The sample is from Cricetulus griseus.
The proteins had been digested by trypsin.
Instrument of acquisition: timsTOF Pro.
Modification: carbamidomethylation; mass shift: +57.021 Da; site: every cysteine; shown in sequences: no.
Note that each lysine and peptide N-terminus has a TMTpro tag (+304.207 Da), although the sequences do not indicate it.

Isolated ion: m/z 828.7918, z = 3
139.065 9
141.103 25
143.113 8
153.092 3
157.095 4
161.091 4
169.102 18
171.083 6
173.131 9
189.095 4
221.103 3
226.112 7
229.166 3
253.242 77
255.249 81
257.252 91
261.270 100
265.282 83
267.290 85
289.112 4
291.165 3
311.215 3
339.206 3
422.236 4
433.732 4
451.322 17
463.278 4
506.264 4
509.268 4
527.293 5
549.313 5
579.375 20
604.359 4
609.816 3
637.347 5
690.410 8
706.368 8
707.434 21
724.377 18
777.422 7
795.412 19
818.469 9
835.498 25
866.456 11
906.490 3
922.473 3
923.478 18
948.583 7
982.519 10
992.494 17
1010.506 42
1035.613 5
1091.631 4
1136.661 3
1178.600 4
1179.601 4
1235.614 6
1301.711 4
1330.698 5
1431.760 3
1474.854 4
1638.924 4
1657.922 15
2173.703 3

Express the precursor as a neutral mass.
With 1.00728 as the proton mass, (m/z − 1.00728) × 3 = 2483.354 Da.

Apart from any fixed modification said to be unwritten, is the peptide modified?
No reportable modification.

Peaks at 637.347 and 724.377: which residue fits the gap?
The gap comes to 87.030. The residue that fits is serine (S), residue mass 87.032.

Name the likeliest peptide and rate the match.
  SASSSAAGSPAGLTSLQQQK, probability 99%

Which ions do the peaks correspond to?
y(1) = 451.322 | b(2) = 463.278 | y(2) = 579.375 | b(4) = 637.347 | y(3)-NH3 = 690.410 | b(5)-H2O = 706.368 | y(3) = 707.434 | b(5) = 724.377 | b(6) = 795.412 | y(4)-NH3 = 818.469 | y(4) = 835.498 | b(7) = 866.456 | b(8) = 923.478 | y(5) = 948.583 | b(9)-H2O = 992.494 | b(9) = 1010.506 | y(6) = 1035.613 | y(7) = 1136.661 | b(11) = 1178.600 | b(11) 13C = 1179.601 | b(12) = 1235.614 | b(13)-H2O = 1330.698 | b(14)-H2O = 1431.760 | y(11) = 1474.854

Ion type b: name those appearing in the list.
b2, b4, b5, b6, b7, b8, b9, b11 and b12.

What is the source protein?
Vacuolar protein sorting-associated protein 37A (Vps37a, A0A8C2LVU6), residues 10 to 29.

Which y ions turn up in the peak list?
y1, y2, y3, y4, y5, y6, y7 and y11.